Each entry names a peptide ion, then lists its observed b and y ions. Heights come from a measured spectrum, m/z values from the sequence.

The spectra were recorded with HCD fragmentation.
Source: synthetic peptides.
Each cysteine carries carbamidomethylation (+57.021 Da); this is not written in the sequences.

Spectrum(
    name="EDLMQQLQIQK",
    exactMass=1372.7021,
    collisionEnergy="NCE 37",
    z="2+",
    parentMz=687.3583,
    ions={
    147.113: (22, "y1"),
    245.077: (100, "b2"),
    275.171: (27, "y2"),
    358.161: (41, "b3"),
    388.255: (34, "y3"),
    489.201: (4, "b4"),
    516.314: (22, "y4"),
    617.260: (2, "b5"),
    629.398: (24, "y5"),
    745.319: (2, "b6"),
    757.457: (16, "y6"),
    858.403: (1, "b7"),
    885.515: (15, "y7"),
    986.461: (1, "b8"),
    1016.556: (12, "y8"),
    1129.640: (1, "y9"),
    1244.667: (1, "y10")
}
)

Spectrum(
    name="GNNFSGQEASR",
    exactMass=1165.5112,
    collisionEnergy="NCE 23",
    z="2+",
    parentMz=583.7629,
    ions={
    172.072: (13, "b2"),
    175.119: (4, "y1"),
    262.151: (10, "y2"),
    286.115: (19, "b3"),
    333.188: (10, "y3"),
    367.675: (1, "y7++"),
    433.183: (22, "b4"),
    441.209: (3, "y8++"),
    462.231: (13, "y4"),
    498.231: (22, "y9++"),
    520.215: (6, "b5"),
    555.252: (2, "y10++"),
    577.237: (1, "b6"),
    590.289: (6, "y5"),
    647.311: (41, "y6"),
    705.295: (2, "b7"),
    734.343: (100, "y7"),
    834.338: (2, "b8"),
    881.411: (27, "y8"),
    905.375: (1, "b9"),
    992.407: (1, "b10"),
    995.454: (10, "y9")
}
)

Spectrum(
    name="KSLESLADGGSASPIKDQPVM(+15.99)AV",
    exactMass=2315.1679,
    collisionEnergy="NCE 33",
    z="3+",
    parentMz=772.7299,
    ions={
    118.086: (36, "y1"),
    189.123: (73, "y2"),
    216.134: (7, "b2"),
    329.218: (7, "b3"),
    336.159: (100, "y3"),
    365.211: (5, "b7++"),
    422.724: (7, "b8++"),
    435.227: (7, "y4"),
    451.235: (13, "b9++"),
    458.261: (19, "b4"),
    479.746: (14, "b10++"),
    523.262: (15, "b11++"),
    532.280: (44, "y5"),
    545.293: (14, "b5"),
    557.302: (10, "y10++"),
    558.780: (6, "b12++"),
    602.296: (15, "b13++"),
    658.377: (32, "b6"),
    729.414: (36, "b7"),
    828.926: (31, "b17++"),
    844.441: (37, "b8"),
    892.955: (90, "b18++"),
    901.463: (12, "b9"),
    903.460: (14, "y8"),
    941.481: (13, "b19++"),
    958.484: (26, "b10"),
    991.015: (13, "b20++"),
    1045.516: (23, "b11"),
    1113.597: (22, "y10"),
    1116.553: (15, "b12"),
    1203.585: (25, "b13"),
    1413.722: (7, "b15")
}
)

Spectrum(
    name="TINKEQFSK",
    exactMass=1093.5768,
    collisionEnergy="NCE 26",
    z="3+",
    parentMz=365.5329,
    ions={
    147.113: (25, "y1"),
    215.139: (12, "b2"),
    234.145: (14, "y2"),
    381.213: (12, "y3"),
    383.708: (18, "y6++"),
    440.730: (100, "y7++"),
    497.272: (21, "y8++"),
    509.272: (14, "y4"),
    638.314: (44, "y5"),
    766.409: (21, "y6"),
    880.452: (9, "y7")
}
)

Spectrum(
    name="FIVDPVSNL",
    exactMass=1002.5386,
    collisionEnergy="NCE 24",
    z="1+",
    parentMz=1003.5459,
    ions={
    246.145: (1, "y2"),
    261.160: (5, "b2"),
    333.177: (5, "y3"),
    360.228: (2, "b3"),
    432.245: (1, "y4"),
    475.255: (14, "b4"),
    529.298: (100, "y5"),
    572.308: (9, "b5"),
    644.325: (44, "y6"),
    671.376: (39, "b6"),
    743.393: (12, "y7"),
    758.408: (21, "b7"),
    856.477: (1, "y8"),
    872.451: (18, "b8")
}
)

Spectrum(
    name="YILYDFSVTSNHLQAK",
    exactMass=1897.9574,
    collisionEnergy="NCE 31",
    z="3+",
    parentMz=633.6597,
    ions={
    147.113: (17, "y1"),
    218.150: (19, "y2"),
    277.155: (100, "b2"),
    346.208: (11, "y3"),
    390.239: (8, "b3"),
    449.741: (5, "y8++"),
    459.293: (12, "y4"),
    499.275: (3, "y9++"),
    542.791: (14, "y10++"),
    596.352: (10, "y5"),
    616.325: (27, "y11++"),
    673.839: (40, "y12++"),
    710.394: (10, "y6"),
    755.370: (43, "y13++"),
    797.426: (27, "y7"),
    811.912: (59, "y14++"),
    868.454: (6, "y15++"),
    898.474: (73, "y8"),
    997.543: (27, "y9"),
    1084.575: (38, "y10"),
    1231.643: (13, "y11"),
    1346.670: (13, "y12")
}
)

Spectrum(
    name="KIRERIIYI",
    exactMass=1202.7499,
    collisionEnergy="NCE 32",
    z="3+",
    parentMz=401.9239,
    ions={
    132.102: (100, "y1"),
    295.165: (3, "y2"),
    342.219: (23, "b5++"),
    398.761: (16, "b6++"),
    455.303: (30, "b7++"),
    481.793: (3, "y7++"),
    536.835: (12, "b8++"),
    538.335: (5, "y8++")
}
)

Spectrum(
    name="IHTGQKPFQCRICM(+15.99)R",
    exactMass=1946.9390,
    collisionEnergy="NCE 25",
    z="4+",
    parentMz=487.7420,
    ions={
    175.119: (1, "y1"),
    251.150: (31, "b2"),
    333.190: (1, "b6++"),
    352.198: (3, "b3"),
    381.716: (1, "b7++"),
    409.219: (1, "b4"),
    428.532: (16, "y9+++"),
    456.204: (1, "y6++"),
    471.230: (2, "y10+++"),
    513.916: (1, "y11+++"),
    520.233: (2, "y7++"),
    532.923: (9, "y12+++"),
    537.278: (4, "b5"),
    566.606: (100, "y13+++"),
    593.768: (5, "y8++"),
    595.269: (1, "y4"),
    612.292: (15, "y14+++"),
    642.294: (46, "y9++"),
    665.373: (2, "b6"),
    706.341: (4, "y10++"),
    770.371: (1, "y11++"),
    798.881: (1, "y12++"),
    849.405: (1, "y13++")
}
)

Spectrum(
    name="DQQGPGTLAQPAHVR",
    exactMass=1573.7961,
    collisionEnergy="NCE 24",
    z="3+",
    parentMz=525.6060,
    ions={
    175.119: (2, "y1"),
    206.127: (1, "y3++"),
    244.093: (40, "b2"),
    274.187: (1, "y2"),
    290.172: (10, "y5++"),
    354.201: (1, "y6++"),
    372.151: (11, "b3"),
    389.720: (4, "y7++"),
    411.246: (2, "y3"),
    429.173: (6, "b4"),
    446.262: (4, "y8++"),
    482.283: (1, "y4"),
    496.785: (3, "y9++"),
    525.296: (4, "y10++"),
    573.823: (44, "y11++"),
    579.336: (42, "y5"),
    583.247: (1, "b6"),
    602.333: (100, "y12++"),
    666.363: (51, "y13++"),
    684.295: (2, "b7"),
    707.395: (8, "y6"),
    778.432: (9, "y7"),
    797.379: (2, "b8"),
    868.416: (2, "b9"),
    891.516: (3, "y8"),
    992.564: (1, "y9"),
    996.474: (1, "b10"),
    1049.585: (1, "y10"),
    1146.638: (1, "y11")
}
)